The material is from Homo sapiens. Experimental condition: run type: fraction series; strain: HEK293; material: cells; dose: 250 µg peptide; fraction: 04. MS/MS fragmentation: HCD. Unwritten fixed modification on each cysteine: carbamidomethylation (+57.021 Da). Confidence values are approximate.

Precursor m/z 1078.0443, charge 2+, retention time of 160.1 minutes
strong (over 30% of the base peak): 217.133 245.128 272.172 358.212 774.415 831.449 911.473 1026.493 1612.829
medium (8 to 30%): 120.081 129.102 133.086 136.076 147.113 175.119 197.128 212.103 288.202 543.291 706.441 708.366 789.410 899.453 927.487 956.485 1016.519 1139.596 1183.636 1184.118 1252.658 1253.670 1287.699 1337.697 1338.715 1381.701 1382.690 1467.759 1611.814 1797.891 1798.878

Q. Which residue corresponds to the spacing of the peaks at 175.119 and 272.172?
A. The peaks are 97.053 apart, matching proline (P) with residue mass 97.053.

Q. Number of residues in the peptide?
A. Its length is 18 residues.

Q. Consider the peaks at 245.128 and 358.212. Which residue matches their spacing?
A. The distance between the peaks is 113.084, which fits the residue mass of leucine or isoleucine (L/I), 113.084.

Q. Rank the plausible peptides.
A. PFIWGSSQLIDHPYLEPR
Match confidence: secure, 99%

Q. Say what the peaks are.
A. y(1) 175.12, y(2) 272.17, y(6) 774.42, y(7) 911.47, y(8) 1026.49, y(10) 1252.66, y(12) 1467.76, y(14) 1611.81, y(15) 1797.89, y(15) 2+ 899.45, b(2) 245.13, b(3) 358.21, b(9) 1016.52, b(12) 1381.70, a(2) 217.13, imm(F) 120.08, imm(Y) 136.08, y(10) 13C 1253.67, y(14) 13C 1612.83

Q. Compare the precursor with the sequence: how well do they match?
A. The m/z should be 1078.0522 in theory, so the error is -7.3 ppm.

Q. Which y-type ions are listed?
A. y1, y2, y6, y7, y8, y10, y12, y14 and y15.